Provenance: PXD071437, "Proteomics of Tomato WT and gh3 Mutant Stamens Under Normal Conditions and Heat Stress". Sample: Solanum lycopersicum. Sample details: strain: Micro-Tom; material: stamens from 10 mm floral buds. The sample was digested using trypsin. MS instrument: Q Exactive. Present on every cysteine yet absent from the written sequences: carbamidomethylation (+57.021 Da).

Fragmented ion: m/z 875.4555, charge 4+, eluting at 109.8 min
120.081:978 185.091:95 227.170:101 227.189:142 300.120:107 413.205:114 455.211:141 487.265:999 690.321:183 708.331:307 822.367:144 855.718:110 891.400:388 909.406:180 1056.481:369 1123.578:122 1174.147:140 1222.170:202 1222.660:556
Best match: HPDGSTLNSFPSDLSLLEQIKVEYEVLPGWK
Certainty: tentative
Measured neutral mass: 3497.793 Da
Fragment matches: 487.265 (y4), 1222.170 (y21 2+), 708.331 (b7), 822.367 (b8), 909.406 (b9), 455.211 (b9 2+), 1056.481 (b10), 690.321 (b7-H2O), 891.400 (b9-H2O), 185.091 (int. PS), 300.120 (int. PSD), 413.205 (int. PSDL), 120.081 (F immonium)